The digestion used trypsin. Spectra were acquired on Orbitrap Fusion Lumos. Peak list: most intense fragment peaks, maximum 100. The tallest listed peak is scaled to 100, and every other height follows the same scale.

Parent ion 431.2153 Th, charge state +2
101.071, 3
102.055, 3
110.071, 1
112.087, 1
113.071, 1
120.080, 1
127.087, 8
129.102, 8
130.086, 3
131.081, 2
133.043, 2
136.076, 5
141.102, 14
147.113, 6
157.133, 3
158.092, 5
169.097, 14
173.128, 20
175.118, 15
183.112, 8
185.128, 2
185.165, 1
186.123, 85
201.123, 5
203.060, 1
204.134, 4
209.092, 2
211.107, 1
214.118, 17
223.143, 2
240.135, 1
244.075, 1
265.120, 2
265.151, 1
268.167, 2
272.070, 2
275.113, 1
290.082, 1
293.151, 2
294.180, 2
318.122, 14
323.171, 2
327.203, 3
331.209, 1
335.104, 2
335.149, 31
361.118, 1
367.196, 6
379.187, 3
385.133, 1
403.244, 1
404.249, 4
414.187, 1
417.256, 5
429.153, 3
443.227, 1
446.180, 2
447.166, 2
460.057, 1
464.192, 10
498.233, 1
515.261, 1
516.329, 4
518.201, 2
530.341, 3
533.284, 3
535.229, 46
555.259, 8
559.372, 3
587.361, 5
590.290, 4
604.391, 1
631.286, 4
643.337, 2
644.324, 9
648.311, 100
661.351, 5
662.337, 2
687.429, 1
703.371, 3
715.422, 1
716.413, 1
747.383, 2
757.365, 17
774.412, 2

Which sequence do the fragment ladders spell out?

The precursor appears at m/z 431.2153 with charge 2+; its neutral mass is 860.416 Da.

y ladder from the C-terminus, baseline water + proton = 19.018:
y1 175.118: +156.100 = R
y2 335.149: +160.031 = C(+57.02)
y3 464.192: +129.043 = E
y4 535.229: +71.037 = A
y5 648.311: +113.082 = L/I
y6 747.383: +99.072 = V
Intact peptide (MH+) less the final y ion: 114.04 = N

b ladder as read from the N-terminus, with a proton (1.007) as the base:
b2 214.118: +213.111 = a gap, perhaps G + R, or N + V
b3 327.203: +113.085 = L/I

We match the spectrum to NVLAEC(+57.02)R, calculated mass 860.417 Da. Telling L from I takes more than these masses.

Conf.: 99%
Annotation:
imm. E: 102.055
imm. R-17: 112.087
imm. C(cam): 133.043
internal-LA-28: 157.133
y1-17: 158.092
y1: 175.118
internal-LA: 185.128
a2: 186.123
b2: 214.118
internal-EC(+57.02)-18: 272.070
internal-EC(+57.02): 290.082
y2-17: 318.122
b3: 327.203
y2: 335.149
internal-AEC(+57.02): 361.118
y3-18: 446.180
y3-17: 447.166
y3: 464.192
y4-17: 518.201
y4: 535.229
y5-17: 631.286
y5: 648.311
y6: 747.383